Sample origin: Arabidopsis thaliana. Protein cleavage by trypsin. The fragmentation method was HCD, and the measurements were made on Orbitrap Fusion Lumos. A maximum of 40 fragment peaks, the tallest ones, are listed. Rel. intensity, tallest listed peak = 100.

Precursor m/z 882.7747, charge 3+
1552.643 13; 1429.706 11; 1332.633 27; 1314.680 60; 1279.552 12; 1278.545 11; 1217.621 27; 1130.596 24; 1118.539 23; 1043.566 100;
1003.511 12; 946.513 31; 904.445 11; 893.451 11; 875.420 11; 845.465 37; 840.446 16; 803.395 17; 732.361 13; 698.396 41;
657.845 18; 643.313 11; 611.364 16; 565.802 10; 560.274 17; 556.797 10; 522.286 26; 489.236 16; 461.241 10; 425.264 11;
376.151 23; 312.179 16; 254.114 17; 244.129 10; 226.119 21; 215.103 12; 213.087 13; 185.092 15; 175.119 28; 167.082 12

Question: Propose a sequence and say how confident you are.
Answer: DKPDYLATVDVDPSSPTFSSVIHR
Posterior probability: 0.99
Next best: none found

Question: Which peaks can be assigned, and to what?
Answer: 175.12 (y1), 312.18 (y2), 425.26 (y3), 611.36 (y5), 698.40 (y6), 845.47 (y7), 946.51 (y8), 1043.57 (y9), 522.29 (y9(2+)), 1130.60 (y10), 565.80 (y10(2+)), 1314.68 (y12), 657.85 (y12(2+)), 244.13 (b2), 732.36 (b6), 803.40 (b7), 904.45 (b8), 1003.51 (b9), 1118.54 (b10), 1332.63 (b12), 556.80 (y10-18(2+)), 226.12 (b2-18), 167.08 (internal PS-18), 185.09 (internal PS), 213.09 (internal PD), 215.10 (internal VD), 376.15 (internal PDY), 489.24 (internal PDYL), 560.27 (internal PDYLA)

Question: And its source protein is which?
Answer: Selenium-binding protein 2 (SBP2, Q93WN0), residues 53 to 76 (other genes whose proteins hold it: 1).

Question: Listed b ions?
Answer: b2, b6, b7, b8, b9, b10 and b12.

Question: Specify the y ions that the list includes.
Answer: y1, y2, y3, y5, y6, y7, y8, y9, y10 and y12.

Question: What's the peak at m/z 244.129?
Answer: m/z 244.129: b2, the first 2 residues (DK), charge 1+.